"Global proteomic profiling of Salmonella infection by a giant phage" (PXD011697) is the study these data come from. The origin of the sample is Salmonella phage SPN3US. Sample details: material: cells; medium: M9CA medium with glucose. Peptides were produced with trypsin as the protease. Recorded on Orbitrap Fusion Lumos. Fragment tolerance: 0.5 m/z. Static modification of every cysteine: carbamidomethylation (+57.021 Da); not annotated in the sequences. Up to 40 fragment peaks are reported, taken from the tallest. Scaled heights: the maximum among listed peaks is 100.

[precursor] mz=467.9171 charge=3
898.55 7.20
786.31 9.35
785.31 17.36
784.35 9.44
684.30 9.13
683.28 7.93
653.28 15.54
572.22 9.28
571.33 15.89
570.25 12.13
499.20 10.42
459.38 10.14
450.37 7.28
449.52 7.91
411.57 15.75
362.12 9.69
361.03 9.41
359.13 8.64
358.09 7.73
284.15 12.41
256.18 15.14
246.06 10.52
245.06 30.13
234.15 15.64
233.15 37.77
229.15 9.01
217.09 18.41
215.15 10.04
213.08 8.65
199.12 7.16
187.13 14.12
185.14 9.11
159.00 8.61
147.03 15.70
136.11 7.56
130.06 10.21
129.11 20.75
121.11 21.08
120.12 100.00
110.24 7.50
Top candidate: FLDELTLAHSQK 0.99
Modifications: none; Molecular formula: C63H100N16O20; Calculated mass: 1400.7300 Da; Share of listed intensity explained: 40%; Bonds covered: 8 of 11; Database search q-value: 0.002; Neutral mass: 1400.729 Da; Order taken from the database: F1-L2, D3-E4, S10-Q11
Peak annotations:
120.12 → F immonium
233.15 → a2
571.33 → y10²⁺
147.03 → y1
570.25 → y5
499.20 → y4
362.12 → y3
784.35 → y7
683.28 → y6
449.52 → y8²⁺
358.09 → b3-H2O